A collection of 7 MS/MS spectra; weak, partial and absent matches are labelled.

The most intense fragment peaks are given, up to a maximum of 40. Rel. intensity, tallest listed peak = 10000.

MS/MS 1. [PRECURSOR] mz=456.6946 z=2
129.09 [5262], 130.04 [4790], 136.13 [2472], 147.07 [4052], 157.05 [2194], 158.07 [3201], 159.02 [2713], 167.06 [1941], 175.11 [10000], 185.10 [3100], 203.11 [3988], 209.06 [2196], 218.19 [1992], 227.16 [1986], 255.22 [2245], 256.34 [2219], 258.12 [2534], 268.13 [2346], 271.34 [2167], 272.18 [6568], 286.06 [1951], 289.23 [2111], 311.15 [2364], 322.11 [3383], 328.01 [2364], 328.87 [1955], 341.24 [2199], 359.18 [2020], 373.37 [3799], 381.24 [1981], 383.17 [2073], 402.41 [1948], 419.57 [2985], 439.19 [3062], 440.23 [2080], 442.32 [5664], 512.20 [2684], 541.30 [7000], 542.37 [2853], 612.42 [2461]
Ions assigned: 175.11 (y(1) +R), 272.18 (y(2) +P), 258.12 (b(3) +AVS), 373.37 (b(4) +D), 157.05 (y(1)-H2O), 255.22 (y(2)-NH3), 442.32 (y(4)-H3PO4)
Peptide: AVSDST[+79.9663]PR [0.30]; AVSDS[+79.9663]TPR [0.30]; AVS[+79.9663]DSTPR [0.10]; ENET[+79.9663]IAR [0.05]

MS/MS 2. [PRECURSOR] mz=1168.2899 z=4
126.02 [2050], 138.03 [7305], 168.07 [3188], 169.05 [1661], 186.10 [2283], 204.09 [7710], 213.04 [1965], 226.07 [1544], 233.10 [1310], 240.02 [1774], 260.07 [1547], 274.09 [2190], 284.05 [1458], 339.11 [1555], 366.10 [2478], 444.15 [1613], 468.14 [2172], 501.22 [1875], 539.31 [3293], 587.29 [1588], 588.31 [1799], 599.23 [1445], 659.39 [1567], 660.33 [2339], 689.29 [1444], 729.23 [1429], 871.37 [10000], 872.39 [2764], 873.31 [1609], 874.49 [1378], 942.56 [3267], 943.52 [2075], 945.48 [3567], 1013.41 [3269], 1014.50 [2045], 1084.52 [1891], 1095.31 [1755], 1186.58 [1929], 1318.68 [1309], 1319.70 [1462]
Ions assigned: no assignments
Peptide: no peptide assigned

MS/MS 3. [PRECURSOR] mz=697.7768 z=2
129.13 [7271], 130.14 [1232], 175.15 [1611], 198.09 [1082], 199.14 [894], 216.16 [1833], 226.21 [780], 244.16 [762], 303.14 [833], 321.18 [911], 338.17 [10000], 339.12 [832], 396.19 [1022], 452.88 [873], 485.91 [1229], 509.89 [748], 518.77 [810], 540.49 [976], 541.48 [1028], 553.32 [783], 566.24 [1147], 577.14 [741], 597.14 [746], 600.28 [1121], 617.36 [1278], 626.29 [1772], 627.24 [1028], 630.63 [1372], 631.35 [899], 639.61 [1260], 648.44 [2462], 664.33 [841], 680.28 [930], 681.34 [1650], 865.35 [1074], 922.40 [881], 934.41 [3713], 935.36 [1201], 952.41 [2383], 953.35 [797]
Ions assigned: 175.15 (y(1) +R), 338.17 (y(2) +Y), 566.24 (y(4) +ID), 681.34 (y(5) +D), 321.18 (y(2)-NH3), 664.33 (y(5)-NH3), 865.35 (y(7)-H3PO4), 952.41 (y(8)-H3PO4), 953.35 (y(8)-H3PO4 13C)
Peptide: ESKSS[+79.9663]DDIDYR [0.50]; ESKS[+79.9663]SDDIDYR [0.40]; ES[+79.9663]KSSDDIDYR [0.05]
From protein: DmX-like protein 2 (Dmxl2, Q8BPN8)

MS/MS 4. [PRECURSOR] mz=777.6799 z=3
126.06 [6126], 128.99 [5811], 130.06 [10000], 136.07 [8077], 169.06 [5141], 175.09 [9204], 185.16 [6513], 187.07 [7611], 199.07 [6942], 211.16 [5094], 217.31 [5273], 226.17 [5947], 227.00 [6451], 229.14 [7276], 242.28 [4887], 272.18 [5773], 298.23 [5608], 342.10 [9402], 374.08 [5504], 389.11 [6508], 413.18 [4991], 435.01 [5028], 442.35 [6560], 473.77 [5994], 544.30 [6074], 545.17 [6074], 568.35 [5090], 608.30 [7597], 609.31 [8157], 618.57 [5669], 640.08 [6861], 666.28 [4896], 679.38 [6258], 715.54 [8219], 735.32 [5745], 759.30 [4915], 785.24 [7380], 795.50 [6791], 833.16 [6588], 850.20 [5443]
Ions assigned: no assignments
Peptide: no reliable match

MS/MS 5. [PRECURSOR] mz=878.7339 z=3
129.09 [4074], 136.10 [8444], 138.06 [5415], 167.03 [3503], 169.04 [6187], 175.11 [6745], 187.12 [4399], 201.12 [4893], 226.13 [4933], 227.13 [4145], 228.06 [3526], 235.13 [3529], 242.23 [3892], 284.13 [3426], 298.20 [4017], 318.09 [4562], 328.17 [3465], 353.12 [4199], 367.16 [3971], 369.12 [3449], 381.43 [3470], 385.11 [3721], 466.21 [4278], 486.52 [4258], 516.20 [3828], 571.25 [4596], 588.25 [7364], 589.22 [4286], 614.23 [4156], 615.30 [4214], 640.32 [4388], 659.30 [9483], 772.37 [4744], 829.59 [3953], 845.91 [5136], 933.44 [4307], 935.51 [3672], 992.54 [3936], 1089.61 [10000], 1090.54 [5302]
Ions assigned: no assignments
Peptide: unknown

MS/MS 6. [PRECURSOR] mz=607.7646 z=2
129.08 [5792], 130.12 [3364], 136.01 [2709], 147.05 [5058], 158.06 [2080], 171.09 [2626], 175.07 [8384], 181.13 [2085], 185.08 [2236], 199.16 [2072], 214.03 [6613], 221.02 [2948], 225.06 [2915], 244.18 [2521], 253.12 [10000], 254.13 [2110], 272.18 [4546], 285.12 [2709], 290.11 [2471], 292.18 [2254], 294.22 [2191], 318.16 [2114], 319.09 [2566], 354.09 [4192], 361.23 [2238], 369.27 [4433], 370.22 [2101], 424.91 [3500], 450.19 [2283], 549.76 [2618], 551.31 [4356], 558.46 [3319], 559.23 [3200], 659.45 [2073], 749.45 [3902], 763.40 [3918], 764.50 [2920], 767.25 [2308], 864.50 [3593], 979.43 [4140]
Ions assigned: 175.07 (y(1) +R), 272.18 (y(2) +P), 369.27 (y(3) +P), 253.12 (b(2) +HD), 354.09 (b(3) +T), 158.06 (y(1)-NH3), 551.31 (y(5)-H3PO4), 763.40 (y(7)-H3PO4), 864.50 (y(8)-H3PO4), 979.43 (y(9)-H3PO4), 225.06 (a(2)), 558.46 (parent-H3PO4^2)
Peptide: HDTPDLS[+79.9663]PPR [0.99]
Share of listed intensity explained: 41% | From protein: BUD13 homolog (Bud13, Q8R149)

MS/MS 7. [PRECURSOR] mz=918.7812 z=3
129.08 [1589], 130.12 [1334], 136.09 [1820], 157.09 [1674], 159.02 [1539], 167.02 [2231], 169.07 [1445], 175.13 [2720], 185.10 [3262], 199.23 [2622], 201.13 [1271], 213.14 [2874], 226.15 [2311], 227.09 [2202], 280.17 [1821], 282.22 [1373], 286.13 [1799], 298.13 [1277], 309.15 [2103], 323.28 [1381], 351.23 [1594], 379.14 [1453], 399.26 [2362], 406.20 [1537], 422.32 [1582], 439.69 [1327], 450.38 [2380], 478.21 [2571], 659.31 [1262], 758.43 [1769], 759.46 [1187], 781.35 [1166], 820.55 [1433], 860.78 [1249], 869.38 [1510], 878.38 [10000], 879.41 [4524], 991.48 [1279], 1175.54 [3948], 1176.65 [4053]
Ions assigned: no assignments
Peptide: unknown

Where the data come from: The sample material stems from Mus musculus. The spectra were recorded on Orbitrap Fusion Lumos. Expect fragment mass errors of up to 0.5 m/z.